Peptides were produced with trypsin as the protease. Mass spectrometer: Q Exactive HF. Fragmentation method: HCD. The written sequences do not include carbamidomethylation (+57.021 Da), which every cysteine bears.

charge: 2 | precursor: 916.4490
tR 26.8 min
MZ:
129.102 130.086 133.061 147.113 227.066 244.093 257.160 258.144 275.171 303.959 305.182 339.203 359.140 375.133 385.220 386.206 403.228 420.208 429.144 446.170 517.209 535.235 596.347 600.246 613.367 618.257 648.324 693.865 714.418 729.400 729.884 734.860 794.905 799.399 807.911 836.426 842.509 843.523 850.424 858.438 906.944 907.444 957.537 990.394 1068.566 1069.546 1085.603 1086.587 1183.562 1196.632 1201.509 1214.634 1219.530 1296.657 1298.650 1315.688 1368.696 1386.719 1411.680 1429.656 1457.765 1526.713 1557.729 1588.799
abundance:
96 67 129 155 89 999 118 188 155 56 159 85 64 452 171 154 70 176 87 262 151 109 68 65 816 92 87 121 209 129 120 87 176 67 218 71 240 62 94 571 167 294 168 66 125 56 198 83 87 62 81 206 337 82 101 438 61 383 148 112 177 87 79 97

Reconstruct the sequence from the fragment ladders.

The precursor ion at m/z 916.4490 carries charge 2+, so its neutral mass is 1830.883 Da.

From a start of water plus a proton (19.018), the y ions read from the C-terminal end:
y1 147.113: +128.095 = K
y2 275.171: +128.058 = Q
y3 403.228: +128.057 = Q
y5 613.367: +210.139 = a gap (could be L/I + P, in either order)
y6 714.418: +101.051 = T
y7 842.509: +128.091 = K
y8 957.537: +115.028 = D
y9 1085.603: +128.066 = Q
y10 1214.634: +129.031 = E
y11 1315.688: +101.054 = T
y12 1386.719: +71.031 = A
y13 1457.765: +71.046 = A
y14 1588.799: +131.034 = M
What remains between the final y ion and the whole peptide (MH+)? 243.09 = a gap (could be D + Q, or E + N, or G + W, in either order)

The b series goes from the N-terminus, and its starting value is a proton (1.007):
b2 244.093: +243.086 = a gap (could be D + Q, or E + N, or G + W, in either order)
b3 375.133: +131.040 = M
b4 446.170: +71.037 = A
b5 517.209: +71.039 = A
b6 618.257: +101.048 = T
b 990.394: +372.137 = residues left unassigned
b 1219.530: +229.136 = a gap (could be K + T, in either order)
b 1429.656: +210.126 = a gap (could be L/I + P, in either order)
b 1557.729: +128.073 = Q
The whole peptide (MH+ - H2O) lies 256.15 above the last b ion, matching a gap (could be K + Q, in either order)

From these steps alone: <243.086>MAATEQDKT<210.126>QQK.

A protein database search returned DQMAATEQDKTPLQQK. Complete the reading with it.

DQ accounts for the 243.086 gap (calc. 243.086).
PL accounts for the 210.126 gap (calc. 210.137).
Calculated mass 1830.878 Da; observed 1830.883 Da.

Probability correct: 0.99
Peak identities: 147.113 [y1 +K]; 275.171 [y2 +Q]; 403.228 [y3 +Q]; 613.367 [y5 +PL]; 714.418 [y6 +T]; 842.509 [y7 +K]; 957.537 [y8 +D]; 1085.603 [y9 +Q]; 1214.634 [y10 +E]; 1315.688 [y11 +T]; 1386.719 [y12 +A]; 693.865 [y12++]; 1457.765 [y13 +A]; 1588.799 [y14 +M]; 794.905 [y14++]; 244.093 [b2 +DQ]; 375.133 [b3 +M]; 446.170 [b4 +A]; 517.209 [b5 +A]; 618.257 [b6 +T]; 990.394 [b9 +EQD]; 1219.530 [b11 +KT]; 1429.656 [b13 +PL]; 1557.729 [b14 +Q]; 129.102 [y1-H2O]; 130.086 [y1-NH3]; 257.160 [y2-H2O]; 258.144 [y2-NH3]; 385.220 [y3-H2O]; 386.206 [y3-NH3]; 596.347 [y5-NH3]; 1068.566 [y9-NH3]; 1196.632 [y10-H2O]; 1298.650 [y11-NH3]; 1368.696 [y12-H2O]; 850.424 [y15-NH3++]; 227.066 [b2-NH3]; 429.144 [b4-NH3]; 600.246 [b6-H2O]; 1201.509 [b11-H2O]; 907.444 [precursor-H2O++]; 339.203 [int. PLQ]
Looks chimeric with: DTPPKREEMVLDDSAK (2+), giving 305.182 [y3]; 420.208 [y4]; 535.235 [y5]; 648.324 [y6]; 1296.657 [b11]; 1411.680 [b12]; 1526.713 [b13]